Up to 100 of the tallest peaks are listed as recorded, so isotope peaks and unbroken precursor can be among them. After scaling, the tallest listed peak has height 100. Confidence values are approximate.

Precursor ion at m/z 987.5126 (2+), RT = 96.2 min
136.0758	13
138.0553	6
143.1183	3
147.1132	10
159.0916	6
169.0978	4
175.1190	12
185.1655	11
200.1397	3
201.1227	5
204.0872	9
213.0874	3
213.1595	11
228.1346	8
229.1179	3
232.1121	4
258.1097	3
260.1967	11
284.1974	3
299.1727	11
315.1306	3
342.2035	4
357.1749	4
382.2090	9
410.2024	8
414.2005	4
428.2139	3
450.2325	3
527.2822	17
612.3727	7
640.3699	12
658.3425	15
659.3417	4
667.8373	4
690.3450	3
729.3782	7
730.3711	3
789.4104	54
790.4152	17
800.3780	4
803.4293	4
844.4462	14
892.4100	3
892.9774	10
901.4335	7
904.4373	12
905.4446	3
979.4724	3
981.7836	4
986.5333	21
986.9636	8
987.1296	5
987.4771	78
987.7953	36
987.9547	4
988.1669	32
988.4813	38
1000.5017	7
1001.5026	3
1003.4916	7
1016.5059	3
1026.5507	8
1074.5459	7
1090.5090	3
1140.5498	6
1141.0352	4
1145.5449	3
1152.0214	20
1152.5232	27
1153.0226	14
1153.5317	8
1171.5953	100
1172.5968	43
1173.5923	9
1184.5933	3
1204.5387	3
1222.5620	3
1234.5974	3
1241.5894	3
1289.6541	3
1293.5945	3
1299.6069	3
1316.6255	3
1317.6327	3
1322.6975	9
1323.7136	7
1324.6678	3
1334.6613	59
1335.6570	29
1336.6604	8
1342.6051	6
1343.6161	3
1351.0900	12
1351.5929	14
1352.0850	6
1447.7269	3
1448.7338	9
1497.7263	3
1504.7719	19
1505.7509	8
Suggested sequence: IVEQGIYPAVDPLESTSR (99%)
PTMs: none
Calculated mass: 1973.0106 Da
Share of listed intensity explained: 46%
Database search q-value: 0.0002
Neutral mass: 1973.011 Da
Residues the ladder does not order: I1-V2, A9-V10, P12-E14, S15-S17
Peaks accounted for:
immonium Y	136.08
int(PA)	169.10
y1	175.12
a2	185.17
int(VE-CO)	201.12
int(DP)	213.09
b2	213.16
int(VE)	229.12
int(EQ)	258.11
int(QGI)	299.17
int(EQG)	315.13
b3	342.20
int(VEQ)	357.17
int(VEQG)	414.20
int(EQGI)	428.21
y4	450.23
b5	527.28
a6	612.37
b6	640.37
y12++	667.84
y7	789.41
y7 iso1	790.42
b7	803.43
y8	904.44
y8 iso1	905.44
y10	1074.55
y11	1171.60
y11 iso1	1172.60
y11 iso2	1173.59
y12-NH3	1317.63
y12	1334.66
y12 iso1	1335.66
y12 iso2	1336.66
y13	1447.73
y14	1504.77

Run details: Proteins were proteolysed with trypsin.